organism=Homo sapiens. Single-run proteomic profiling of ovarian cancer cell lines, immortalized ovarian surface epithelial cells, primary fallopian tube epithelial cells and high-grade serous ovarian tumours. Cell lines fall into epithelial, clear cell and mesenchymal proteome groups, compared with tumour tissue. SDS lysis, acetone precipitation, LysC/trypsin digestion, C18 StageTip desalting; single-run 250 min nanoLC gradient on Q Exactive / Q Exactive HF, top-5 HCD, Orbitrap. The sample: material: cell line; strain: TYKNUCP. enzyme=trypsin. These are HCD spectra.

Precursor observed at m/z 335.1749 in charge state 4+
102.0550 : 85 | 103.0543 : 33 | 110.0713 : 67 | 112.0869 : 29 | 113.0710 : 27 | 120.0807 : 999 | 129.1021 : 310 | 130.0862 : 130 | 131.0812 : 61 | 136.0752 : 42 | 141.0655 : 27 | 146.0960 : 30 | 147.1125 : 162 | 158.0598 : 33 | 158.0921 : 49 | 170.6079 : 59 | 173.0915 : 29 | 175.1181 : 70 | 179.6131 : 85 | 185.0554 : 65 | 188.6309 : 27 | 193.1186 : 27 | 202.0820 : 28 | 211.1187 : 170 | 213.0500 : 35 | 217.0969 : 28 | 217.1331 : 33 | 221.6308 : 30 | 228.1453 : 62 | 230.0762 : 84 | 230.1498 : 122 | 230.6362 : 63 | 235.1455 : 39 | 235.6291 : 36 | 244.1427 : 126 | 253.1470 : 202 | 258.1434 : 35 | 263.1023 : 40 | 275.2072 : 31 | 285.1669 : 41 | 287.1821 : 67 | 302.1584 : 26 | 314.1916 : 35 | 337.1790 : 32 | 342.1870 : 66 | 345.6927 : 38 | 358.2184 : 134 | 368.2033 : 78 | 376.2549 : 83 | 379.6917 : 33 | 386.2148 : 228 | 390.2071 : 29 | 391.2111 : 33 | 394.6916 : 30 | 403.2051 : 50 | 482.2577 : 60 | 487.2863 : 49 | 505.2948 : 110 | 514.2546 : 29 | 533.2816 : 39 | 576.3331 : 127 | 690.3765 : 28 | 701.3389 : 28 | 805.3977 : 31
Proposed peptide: ARGTFDNAETKK - near certain
Modifications: none
Calculated mass: 1336.6735 Da
Intensity explained: 66%
Bonds covered: 10 of 11
Species: Homo sapiens
Measured neutral mass: 1336.670 Da
Peak assignments:
102.06: E immonium
112.09: R-NH3 immonium
120.08: F immonium
129.10: y1-H2O
130.09: y1-NH3
147.11: y1
188.63: y3++
202.08: DN-CO internal
211.12: b2-NH3
228.15: b2
230.08: DN internal
230.15: TK internal
263.10: FD internal
275.21: y2
285.17: b3
337.18: y6-NH3++
345.69: y6++
358.22: a4
368.20: b4-H2O
376.25: y3
386.21: b4
394.69: y7-NH3++
403.21: y7++
487.29: y4-H2O
505.29: y4
533.28: b5
576.33: y5
690.38: y6
805.40: y7